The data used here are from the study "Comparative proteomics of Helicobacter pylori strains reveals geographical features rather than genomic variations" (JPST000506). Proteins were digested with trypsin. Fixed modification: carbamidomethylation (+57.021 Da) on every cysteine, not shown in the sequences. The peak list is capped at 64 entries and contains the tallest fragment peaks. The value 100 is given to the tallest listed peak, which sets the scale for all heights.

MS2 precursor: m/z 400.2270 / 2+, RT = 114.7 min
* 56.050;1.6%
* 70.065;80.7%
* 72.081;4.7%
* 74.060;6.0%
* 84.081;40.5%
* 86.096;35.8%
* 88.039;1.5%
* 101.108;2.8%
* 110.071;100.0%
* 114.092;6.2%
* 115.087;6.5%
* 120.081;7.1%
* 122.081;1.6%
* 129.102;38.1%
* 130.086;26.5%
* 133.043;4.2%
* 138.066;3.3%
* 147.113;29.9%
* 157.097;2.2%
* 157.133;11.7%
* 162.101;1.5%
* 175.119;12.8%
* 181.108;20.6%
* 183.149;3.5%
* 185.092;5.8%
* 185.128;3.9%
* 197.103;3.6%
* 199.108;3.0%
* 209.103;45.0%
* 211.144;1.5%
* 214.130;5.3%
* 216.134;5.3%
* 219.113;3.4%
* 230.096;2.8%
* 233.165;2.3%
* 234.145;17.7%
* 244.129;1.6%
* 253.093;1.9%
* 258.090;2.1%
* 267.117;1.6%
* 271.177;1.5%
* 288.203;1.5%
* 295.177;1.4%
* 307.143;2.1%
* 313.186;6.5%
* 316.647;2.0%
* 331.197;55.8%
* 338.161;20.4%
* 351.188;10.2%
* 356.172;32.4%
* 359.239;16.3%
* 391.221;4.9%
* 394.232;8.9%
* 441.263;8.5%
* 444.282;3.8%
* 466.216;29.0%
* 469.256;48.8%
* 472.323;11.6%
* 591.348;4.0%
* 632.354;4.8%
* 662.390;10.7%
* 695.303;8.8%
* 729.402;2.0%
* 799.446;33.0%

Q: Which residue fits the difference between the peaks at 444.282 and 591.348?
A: The distance between the peaks is 147.066, which fits the residue mass of phenylalanine (F), 147.068.

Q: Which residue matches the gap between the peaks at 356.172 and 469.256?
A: Gap of 113.084 observed, consistent with residue mass 113.084 for leucine or isoleucine (L/I).

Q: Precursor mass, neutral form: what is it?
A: 798.439 Da, which is the difference m/z − 1.00728 multiplied by 2.

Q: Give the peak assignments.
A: 70.065 [Imm-P]; 84.081 [Imm-K-NH3]; 86.096 [Imm-L/I]; 101.108 [Imm-K]; 110.071 [Imm-H]; 120.081 [Imm-F]; 129.102 [y1-H2O]; 130.086 [y1-NH3]; 147.113 [y1]; 157.097 [int(PS-CO)]; 181.108 [a2]; 183.149 [int(LP-CO)]; 185.092 [int(PS)]; 209.103 [b2]; 211.144 [int(LP)]; 214.130 [y4-NH3++]; 216.134 [y2-H2O]; 219.113 [int(AF)]; 234.145 [y2]; 313.186 [y3-H2O]; 331.197 [y3]; 338.161 [b3-H2O]; 356.172 [b3]; 391.221 [parent-H2O++]; 441.263 [a4]; 444.282 [y4]; 469.256 [b4]; 591.348 [y5]; 662.390 [y6]; 799.446 [parent]

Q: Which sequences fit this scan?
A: HAFLPSK
Confidence: 99%
Further peaks fit a co-eluting peptide: GRHDPCIAIR [z=3] - 175.119 [y1]; 288.203 [y2]; 351.188 [b3]; 359.239 [y3]; 466.216 [b4]; 472.323 [y4]; 632.354 [y5]